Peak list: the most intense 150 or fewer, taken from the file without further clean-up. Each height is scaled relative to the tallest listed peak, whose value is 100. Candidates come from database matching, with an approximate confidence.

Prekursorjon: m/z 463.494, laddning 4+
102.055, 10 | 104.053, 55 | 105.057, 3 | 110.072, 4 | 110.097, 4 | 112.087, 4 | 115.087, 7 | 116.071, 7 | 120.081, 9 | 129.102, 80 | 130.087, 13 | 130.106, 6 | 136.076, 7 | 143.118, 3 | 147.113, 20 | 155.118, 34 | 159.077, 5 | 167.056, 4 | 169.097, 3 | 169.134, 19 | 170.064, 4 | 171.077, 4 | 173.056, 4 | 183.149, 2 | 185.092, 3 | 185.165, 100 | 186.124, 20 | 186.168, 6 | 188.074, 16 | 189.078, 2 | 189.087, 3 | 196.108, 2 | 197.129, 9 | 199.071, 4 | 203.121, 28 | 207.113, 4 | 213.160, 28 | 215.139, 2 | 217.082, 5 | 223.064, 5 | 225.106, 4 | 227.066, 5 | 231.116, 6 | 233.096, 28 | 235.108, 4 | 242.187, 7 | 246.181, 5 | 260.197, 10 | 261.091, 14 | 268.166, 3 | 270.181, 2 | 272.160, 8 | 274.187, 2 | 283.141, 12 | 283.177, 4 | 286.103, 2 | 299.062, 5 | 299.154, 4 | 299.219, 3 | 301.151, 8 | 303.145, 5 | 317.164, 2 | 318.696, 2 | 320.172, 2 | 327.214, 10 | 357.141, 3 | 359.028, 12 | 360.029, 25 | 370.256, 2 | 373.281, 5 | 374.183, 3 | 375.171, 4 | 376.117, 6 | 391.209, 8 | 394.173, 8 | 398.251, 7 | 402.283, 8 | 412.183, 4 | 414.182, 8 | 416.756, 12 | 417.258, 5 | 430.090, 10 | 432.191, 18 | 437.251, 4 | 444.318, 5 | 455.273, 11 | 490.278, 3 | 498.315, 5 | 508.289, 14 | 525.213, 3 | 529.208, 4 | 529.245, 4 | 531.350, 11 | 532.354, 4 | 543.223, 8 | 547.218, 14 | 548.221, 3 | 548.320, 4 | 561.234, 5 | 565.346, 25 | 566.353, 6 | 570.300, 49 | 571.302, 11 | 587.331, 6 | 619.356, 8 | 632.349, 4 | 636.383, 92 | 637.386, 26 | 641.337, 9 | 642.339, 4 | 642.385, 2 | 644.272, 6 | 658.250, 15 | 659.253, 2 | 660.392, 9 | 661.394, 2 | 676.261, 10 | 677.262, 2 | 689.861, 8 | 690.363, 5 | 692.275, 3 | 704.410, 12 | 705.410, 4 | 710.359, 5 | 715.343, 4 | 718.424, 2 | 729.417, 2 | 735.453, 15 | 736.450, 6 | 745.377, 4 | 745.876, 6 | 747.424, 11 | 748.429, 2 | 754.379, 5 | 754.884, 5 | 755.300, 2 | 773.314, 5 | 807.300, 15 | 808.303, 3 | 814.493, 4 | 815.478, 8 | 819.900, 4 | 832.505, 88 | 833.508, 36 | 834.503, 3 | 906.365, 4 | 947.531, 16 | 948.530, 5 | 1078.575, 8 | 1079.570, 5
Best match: LVMEDGKMDPVAYRVK (confidence 99%)
PTMs: none
Chemical formula: C81H135N21O24S2
Monoisotopic mass: 1849.9430 Da
Share of listed intensity explained: 62%
Order taken from the database: L1-V2, G6-K7
Fragment annotation:
102.06: imm. E
104.05: imm. M
105.06: imm. M isotope
112.09: imm. R-NH3
129.10: y1-H2O
130.09: y1-NH3
130.11: y1-H2O isotope
136.08: imm. Y
147.11: y1
169.13: int(PV-CO)
173.06: int(DG)
185.17: a2
186.12: int(GK)
186.17: a2 isotope
197.13: int(PV)
203.12: int(VM-CO)
207.11: int(AY-CO)
213.16: b2
231.12: int(VM)
233.10: int(ME-CO)
235.11: int(AY)
246.18: y2
261.09: int(ME)
268.17: int(PVA)
283.18: y4(2+)
301.15: int(DGK)
317.16: int(GKM)
318.70: y5(2+)
320.17: int(YR)
375.17: int(KMD)
376.12: int(MED)
391.21: int(AYR)
402.28: y3
416.76: y7(2+)
417.26: y7(2+) isotope
432.19: int(DGKM)
490.28: int(VAYR)
548.32: y4-NH3
565.35: y4
566.35: y4 isotope
587.33: int(PVAYR)
619.36: y5-NH3
632.35: y11(2+)
636.38: y5
637.39: y5 isotope
689.86: y12(2+)
690.36: y12(2+) isotope
718.42: y6-NH3
735.45: y6
736.45: y6 isotope
745.38: y13-H2O(2+)
745.88: y13-NH3(2+)
754.38: y13(2+)
754.88: y13(2+) isotope
815.48: y7-NH3
819.90: y14(2+)
832.51: y7
833.51: y7 isotope
947.53: y8
948.53: y8 isotope
1078.58: y9
1079.57: y9 isotope
Likely co-fragmented peptide: RAVAGDASESALLK (3+), giving y2 260.20, b3 327.21, y3 373.28, b4 398.25, y4 444.32, b5 455.27, y5 531.35, b6 570.30, b7 641.34, y6 660.39, y7 747.42

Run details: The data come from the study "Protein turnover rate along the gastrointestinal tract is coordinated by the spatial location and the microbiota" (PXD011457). Material from Mus musculus was analysed. Sample conditions: fraction: SAX fraction pH 11. Proteolysis: trypsin. Fragmentation by HCD.